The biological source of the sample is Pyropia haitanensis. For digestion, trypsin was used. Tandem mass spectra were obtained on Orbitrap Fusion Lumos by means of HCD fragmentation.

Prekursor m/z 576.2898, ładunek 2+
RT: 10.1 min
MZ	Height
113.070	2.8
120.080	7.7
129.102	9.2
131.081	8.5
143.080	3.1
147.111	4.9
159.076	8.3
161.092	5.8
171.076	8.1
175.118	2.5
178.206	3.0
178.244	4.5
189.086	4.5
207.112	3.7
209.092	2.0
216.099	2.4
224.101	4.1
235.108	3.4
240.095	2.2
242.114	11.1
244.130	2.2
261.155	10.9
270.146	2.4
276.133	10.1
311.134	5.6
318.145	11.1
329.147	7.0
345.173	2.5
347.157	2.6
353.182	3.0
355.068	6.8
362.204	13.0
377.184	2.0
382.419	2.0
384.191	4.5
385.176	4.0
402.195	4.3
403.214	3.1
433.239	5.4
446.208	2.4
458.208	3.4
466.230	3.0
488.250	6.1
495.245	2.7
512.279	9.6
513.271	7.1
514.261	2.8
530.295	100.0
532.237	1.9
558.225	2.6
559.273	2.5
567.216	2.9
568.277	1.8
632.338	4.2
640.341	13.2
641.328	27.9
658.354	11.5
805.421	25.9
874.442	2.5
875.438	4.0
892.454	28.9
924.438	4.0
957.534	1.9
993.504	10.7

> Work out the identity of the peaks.
147.111	y1+
261.155	y2+
362.204	y3+
433.239	y4+
530.295	y5+
658.354	y6+
805.421	y7+
403.214	y7++
892.454	y8+
993.504	y9+
159.076	b2+
347.157	b4+
129.102	y1-H2O+
244.130	y2-NH3+
345.173	y3-NH3+
512.279	y5-H2O+
513.271	y5-NH3+
640.341	y6-H2O+
641.328	y6-NH3+
874.442	y8-H2O+
488.250	y9-H2O++
242.114	b3-H2O+
329.147	b4-H2O+
131.081	a2+
161.092	int. ST-CO
171.076	int. ST-H2O
189.086	int. ST
207.112	int. SF-CO
216.099	int. TN
235.108	int. SF
270.146	int. PAT
276.133	int. FQ
384.191	int. PATN
120.080	imm(F)

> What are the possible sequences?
{"ASTSFQPATNK": "99%"}

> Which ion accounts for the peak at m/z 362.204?
m/z 362.204 is labelled y3+, which refers to the last 3 residues (TNK), charge 1+.

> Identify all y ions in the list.
y1, y2, y3, y4, y5, y6, y7, y8 and y9.